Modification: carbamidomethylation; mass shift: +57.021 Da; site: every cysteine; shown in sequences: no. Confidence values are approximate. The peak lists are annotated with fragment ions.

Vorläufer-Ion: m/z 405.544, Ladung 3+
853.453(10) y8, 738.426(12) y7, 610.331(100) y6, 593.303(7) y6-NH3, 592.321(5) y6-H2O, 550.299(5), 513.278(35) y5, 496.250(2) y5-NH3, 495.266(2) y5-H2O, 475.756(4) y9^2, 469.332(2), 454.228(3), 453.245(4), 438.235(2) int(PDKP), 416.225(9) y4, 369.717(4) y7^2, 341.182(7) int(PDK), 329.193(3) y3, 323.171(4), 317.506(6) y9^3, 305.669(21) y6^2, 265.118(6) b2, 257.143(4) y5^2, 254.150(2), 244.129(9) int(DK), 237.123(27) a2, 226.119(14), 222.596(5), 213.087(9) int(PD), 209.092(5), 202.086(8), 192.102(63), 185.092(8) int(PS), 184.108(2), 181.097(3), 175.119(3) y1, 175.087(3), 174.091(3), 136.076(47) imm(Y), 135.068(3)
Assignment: YTPDKPPSGPR (99%)
Monoisotopic mass: 1213.6091 Da | Share of listed intensity explained: 73% | Cleavages seen: 8 of 10 | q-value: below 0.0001 | Precursor neutral mass: 1213.610 Da | Order not fixed by the main ion series: Y1-T2, G9-P10

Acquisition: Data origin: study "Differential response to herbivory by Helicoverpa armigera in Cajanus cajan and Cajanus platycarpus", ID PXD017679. Organism: Cajanus cajan. Sample details: material: leaf. Digestion: trypsin. Acquired on Q Exactive HF.